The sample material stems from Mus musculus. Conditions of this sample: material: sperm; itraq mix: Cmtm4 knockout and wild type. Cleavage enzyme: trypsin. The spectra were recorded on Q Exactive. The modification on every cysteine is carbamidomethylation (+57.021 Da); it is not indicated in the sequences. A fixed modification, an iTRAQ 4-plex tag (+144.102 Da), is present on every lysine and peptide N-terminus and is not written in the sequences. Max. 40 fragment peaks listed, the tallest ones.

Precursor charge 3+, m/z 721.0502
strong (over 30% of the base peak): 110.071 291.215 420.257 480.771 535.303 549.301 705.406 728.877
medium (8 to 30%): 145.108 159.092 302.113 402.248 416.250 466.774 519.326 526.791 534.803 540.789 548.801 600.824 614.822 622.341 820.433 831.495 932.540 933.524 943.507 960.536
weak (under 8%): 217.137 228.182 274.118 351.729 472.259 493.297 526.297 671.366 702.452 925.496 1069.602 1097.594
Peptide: RKEEEHMIDWVEK
Probability: 99%
Formula: C87[13C]9H153N24[15N]3O27S | Theoretical neutral mass: 2160.1363 Da | Mass error: -3.5 ppm | Intensity explained: 73% | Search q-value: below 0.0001 | Protein: ATP synthase peripheral stalk subunit b, mitochondrial (Atp5pb, Q9CQQ7) | Residues: 209-221 | Neutral mass: 2160.129 Da | Residues whose order the peaks leave open: R1-E3
Peak assignments:
mz,ion
549.301,b6(2+)
291.215,y1
420.257,y2
480.771,b5(2+)
728.877,b9(2+)
110.071,imm. H
705.406,y4
402.248,y2-18
519.326,y3
960.536,b5
614.822,b7(2+)
820.433,y5
416.250,b4(2+)
540.789,b6-17(2+)
159.092,imm. W
933.524,y6
145.108,whole tag
932.540,a5
831.495,b4
943.507,b5-17
302.113,int. DW
1097.594,b6
472.259,b5-17(2+)
702.452,b3
671.366,b8(2+)
351.729,b3(2+)
274.118,int. DW-28
1069.602,a6